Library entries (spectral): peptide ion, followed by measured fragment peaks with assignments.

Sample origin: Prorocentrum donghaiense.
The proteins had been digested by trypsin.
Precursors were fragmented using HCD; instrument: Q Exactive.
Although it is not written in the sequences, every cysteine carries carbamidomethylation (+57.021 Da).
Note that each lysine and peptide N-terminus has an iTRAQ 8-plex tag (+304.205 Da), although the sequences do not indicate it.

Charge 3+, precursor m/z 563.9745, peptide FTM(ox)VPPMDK
101.071 55
102.055 64
104.053 251 imm M
110.071 764
110.544 50
112.087 82
129.102 57
130.065 72
136.075 999
139.086 216
141.093 255
141.102 205
143.100 425
145.099 302
145.109 247
147.108 399
149.116 75
153.109 224
159.091 245
159.104 176
161.110 104
162.094 54
163.097 205
163.110 168
165.117 77
166.102 353
171.112 64
175.118 609
181.096 66
195.113 60
199.107 61
201.104 122
201.183 816
203.183 484
205.190 274
219.193 606
221.193 362
223.200 86
226.117 123
233.132 94
255.086 225
259.093 68
261.100 73
274.187 82
305.207 529
323.220 102
325.515 52
330.084 82
344.126 57 int(PMD)
362.232 99
373.720 50
376.244 60
397.718 205 y4²⁺
404.275 268
405.716 61
418.292 216
422.243 240
424.284 92 a1
446.247 325 y5²⁺
447.243 69
451.265 84
451.315 811 y1
452.274 311 b1
454.242 75
510.321 116
520.300 59
522.349 71
535.313 312 b2-H2O
553.323 291 b2
566.339 298 y2
636.368 244
684.363 299
697.382 115 y3
700.356 358 b3
704.411 85
707.440 68
746.437 67
783.443 92
794.435 226 y4
799.429 65 b4
821.445 200
823.398 91
843.474 66
850.576 69
898.491 84
1032.313 73
1497.518 71
Certainty: almost certain

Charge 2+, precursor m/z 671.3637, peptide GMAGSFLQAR
101.071 145 imm Q
102.055 28
103.088 35
104.053 46 imm M
110.072 361
112.087 59 imm R-NH3
136.075 202
139.087 48
140.032 31
141.093 151
141.102 133
143.099 179
143.110 31
145.100 164
145.110 117
147.109 246
149.116 35
155.081 42
158.092 216 y1-NH3
159.092 36
159.104 108
160.088 50
161.111 130
162.094 25
162.282 26
163.098 109
163.111 141
165.117 45
166.101 154
175.119 713 y1
175.133 26
183.148 38
188.149 24
201.123 32
201.183 771
203.183 336
204.137 24
205.190 134
211.119 23
219.193 354
221.194 177
223.200 51
226.989 25
229.130 37 y2-NH3
229.613 31
242.150 26
246.156 97 y2
253.079 30
255.086 264
257.095 28
288.205 27
304.224 33
305.209 193 tag ion
319.172 32
323.219 123
357.184 58 y3-NH3
362.230 341 b1
374.217 40 y3
376.245 60
391.791 30
404.276 56
417.272 35
418.291 142
433.269 34
451.313 110
465.278 97 a2
475.316 32
493.270 154 b2
564.306 90 b3
629.293 28
634.356 33 y5
669.432 28
690.352 45 b5-H2O
708.362 135 b5
778.414 113 y7
849.452 153 y8
855.434 155 b6
964.477 31
968.504 38 b7
980.498 111 y9
981.480 37
1020.492 34
1035.533 43
1036.515 34
1037.518 999
1096.554 49 b8
1121.525 56
1123.524 183
1124.544 44
1195.612 103
1196.639 103
1197.628 135
1199.617 124
1201.613 59
Certainty: almost certain

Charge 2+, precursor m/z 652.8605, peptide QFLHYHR
101.071 176 imm Q
104.053 33
110.071 999 imm H
112.087 116 imm R-NH3
127.086 48
129.066 46
136.076 47 imm Y
138.065 39
139.087 65
141.093 218
141.102 150
143.082 41
143.100 267
143.717 28
145.099 219
145.109 132
147.108 269
149.117 70
153.107 69
155.081 63
157.097 44
158.092 57 y1-NH3
159.104 162
160.088 67
161.111 152
162.095 54
163.097 147
163.111 147
165.117 55
166.102 154
175.119 753 y1
188.110 31
201.183 729
203.183 379
205.190 181
210.131 35
219.193 473
221.194 219
223.200 60
252.098 35
252.144 58
259.092 40
273.136 39
274.160 54
295.150 63 y2-NH3
301.127 65
304.223 38
305.208 207
309.158 40
312.177 148 y2
323.219 582
364.248 36
388.188 32
390.396 34
398.218 53 int(FLH)
419.250 184
419.305 35
433.266 328 b1
436.273 46
451.311 233
458.213 47 y3-NH3
475.241 72 y3
480.148 34
491.229 32
509.257 36
522.350 75
547.309 164
552.341 53 a2
580.334 207 b2
581.350 39
595.272 49 y4-NH3
612.299 164 y4
618.380 38
622.347 228
644.351 50 p-NH3²⁺
646.378 43
661.332 59
693.418 173 b3
724.393 44
725.387 125 y5
793.931 35
802.454 36
830.477 71 b4
872.450 230 y6
943.558 43
982.506 55
983.484 58
1000.501 440
1084.529 46
1158.581 45
1160.606 64
1162.596 132
1164.629 61
Certainty: almost certain

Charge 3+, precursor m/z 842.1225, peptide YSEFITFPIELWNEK
102.056 59 imm E
103.055 113
104.053 44
130.065 80
132.081 83
136.076 138 imm Y
139.086 85
141.093 140
141.102 129
143.101 160
145.100 149
145.110 120
147.109 210
149.117 72
159.092 556 imm W
159.104 54
161.111 42
163.098 91
163.111 54
166.102 81
170.060 46
175.119 66
183.149 777 int(PI-CO)
187.087 56
197.129 133 int(IT-H2O)
201.183 411
203.183 228
205.190 123
211.144 449 int(PI)
215.121 43
215.140 68 int(IT)
219.193 359
221.194 174
223.201 91
233.132 41
243.135 98 int(IE)
245.129 52 int(FP)
255.086 251
257.093 261
258.092 59
259.093 999
261.100 201
272.174 49
284.104 59
287.106 77
288.203 85
305.209 260 tag ion
328.131 62
330.130 234
332.138 46
333.672 42
340.187 646 int(PIE)
344.198 110
416.213 41
418.295 104
440.280 69 a1
451.315 671 y1
453.270 110 int(PIEL)
457.177 63
459.172 293
461.182 61
468.273 411 b1
487.255 55 int(FPIE)
514.272 220
523.277 144
537.295 63 b2-H2O
555.308 148 b2
562.346 102 y2-H2O
580.357 263 y2
587.809 89
590.216 87
598.384 161
610.368 93
656.354 71 a3
658.373 46
666.337 79 b3-H2O
677.370 84 y3-NH3
683.346 52
684.348 708 b3
694.400 523 y3
729.423 85
803.424 164 a4
830.452 61
831.414 792 b4
863.460 48 y4-NH3
880.479 371 y4
916.511 72 a5
931.520 95
944.501 408 b5
993.566 158 y5
1001.525 114
1027.538 698 b6-H2O
1045.549 301 b6
1094.575 72
1104.598 44 y6-H2O
1122.610 105 y6
1164.623 93 a7
1174.606 267 b7-H2O
1192.619 215 b7
1332.743 110 y8
Certainty: almost certain

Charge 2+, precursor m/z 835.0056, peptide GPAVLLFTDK
101.071 46
101.088 47
102.055 35
104.053 40
110.072 425
129.102 34
130.066 34
136.076 648
139.086 157
141.093 356
141.102 174
143.100 375
143.110 78
145.100 327
145.110 281
147.109 431
149.116 166
155.081 37
157.097 82
158.093 95
159.091 127
159.104 112
161.110 129
163.098 90
163.111 116
165.117 83
166.101 98
169.097 103
174.131 54
175.119 404
188.109 38
201.183 999
202.184 50
203.183 485
205.190 262
219.194 653
221.194 329
223.201 166
226.118 115
233.131 33
255.085 49
259.094 40
274.186 38
305.210 394 tag ion
323.221 105
362.230 515 b1
376.245 51
381.248 45
387.271 101
411.206 83
418.293 236
433.267 269
451.315 710 y1
470.759 120
502.327 41 a3
517.360 123
530.320 251 b3
534.354 34
562.308 172
566.339 36 y2
601.395 83 a4
617.179 38
629.390 365 b4
641.357 50
667.389 148 y3
675.391 118
702.438 38
725.892 44
728.467 36
742.471 289 b5
760.378 194
789.480 99
812.449 54
814.455 133 y4
825.457 37
825.991 45 p-H2O²⁺
826.477 42
843.362 33
855.556 218 b6
856.532 151
921.388 99
927.539 95 y5
972.454 116
993.569 107
1002.612 91 b7
1034.471 43
1040.617 112 y6
1106.662 149
1146.529 45
1218.698 107 b9
1235.712 130
1267.661 85
1307.794 48 y9
1346.752 93
1363.776 291
1364.790 508
1450.786 46
1523.866 42
1526.845 34
1527.873 35
Certainty: almost certain